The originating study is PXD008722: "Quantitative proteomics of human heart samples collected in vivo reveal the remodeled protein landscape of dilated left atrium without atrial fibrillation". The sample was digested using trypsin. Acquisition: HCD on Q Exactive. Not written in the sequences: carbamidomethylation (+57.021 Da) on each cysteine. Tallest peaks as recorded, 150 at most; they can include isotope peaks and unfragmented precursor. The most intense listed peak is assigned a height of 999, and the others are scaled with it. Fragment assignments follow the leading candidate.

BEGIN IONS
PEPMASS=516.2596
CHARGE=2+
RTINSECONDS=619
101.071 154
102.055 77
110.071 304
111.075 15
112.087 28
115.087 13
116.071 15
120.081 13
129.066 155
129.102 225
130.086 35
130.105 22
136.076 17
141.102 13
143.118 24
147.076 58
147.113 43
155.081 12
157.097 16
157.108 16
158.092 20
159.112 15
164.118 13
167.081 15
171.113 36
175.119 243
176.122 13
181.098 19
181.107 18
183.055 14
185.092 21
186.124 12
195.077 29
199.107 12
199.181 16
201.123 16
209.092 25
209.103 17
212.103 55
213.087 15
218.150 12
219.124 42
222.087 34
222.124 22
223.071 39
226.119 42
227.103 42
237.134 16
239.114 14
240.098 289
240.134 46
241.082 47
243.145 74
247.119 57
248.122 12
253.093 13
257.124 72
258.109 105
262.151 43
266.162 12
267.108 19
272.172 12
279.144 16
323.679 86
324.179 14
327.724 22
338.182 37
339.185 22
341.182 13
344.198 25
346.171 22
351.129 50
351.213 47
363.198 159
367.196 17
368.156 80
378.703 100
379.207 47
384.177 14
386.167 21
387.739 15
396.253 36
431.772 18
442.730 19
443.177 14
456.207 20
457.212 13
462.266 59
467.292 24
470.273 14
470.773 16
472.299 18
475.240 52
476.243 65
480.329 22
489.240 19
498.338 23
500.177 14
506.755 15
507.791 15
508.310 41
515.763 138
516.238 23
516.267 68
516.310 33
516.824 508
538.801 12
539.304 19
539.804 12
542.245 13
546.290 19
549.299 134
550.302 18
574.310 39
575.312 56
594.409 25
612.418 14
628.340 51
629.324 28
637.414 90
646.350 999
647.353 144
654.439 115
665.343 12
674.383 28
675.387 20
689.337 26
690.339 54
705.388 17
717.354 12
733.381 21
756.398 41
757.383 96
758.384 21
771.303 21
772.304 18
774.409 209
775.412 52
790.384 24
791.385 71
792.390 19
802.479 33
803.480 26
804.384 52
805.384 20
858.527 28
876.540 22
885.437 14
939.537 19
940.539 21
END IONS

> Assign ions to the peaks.
646.350 [y6]; 240.098 [b2-H2O]; 175.119 [y1]; 774.409 [y7]; 363.198 [y3]; 101.071 [imm Q]; 647.353 [y6 13C]; 549.299 [y5]; 258.109 [b2]; 378.703 [y7-H2O(2+)]; 757.383 [y7-NH3]; 323.679 [y6(2+)]; 368.156 [b3-H2O]; 102.055 [a1]; 257.124 [int(QQ)]; 462.266 [y4]; 775.412 [y7 13C]; 628.340 [y6-H2O]; 379.207 [y7-H2O(2+) 13C]; 241.082 [b2-NH3]; 262.151 [y2]; 226.119 [int(QP)]; 756.398 [y7-H2O]; 629.324 [y6-NH3]; 112.087 [imm R-NH3]; 346.171 [y3-NH3]; 185.092 [int(PS)]; 386.167 [b3]; 758.384 [y7-NH3 13C]; 158.092 [y1-NH3]; 442.730 [y8-H2O(2+)]; 550.302 [y5 13C]; 201.123 [int(VT)]; 157.108 [y1-H2O]; 157.097 [int(PS-CO)]; 167.081 [int(PS-H2O)]; 885.437 [y8-NH3]; 324.179 [y6(2+) 13C]; 176.122 [y1 13C]

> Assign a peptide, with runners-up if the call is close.
EQQPSVTSR, 99%

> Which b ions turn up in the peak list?
b2 and b3.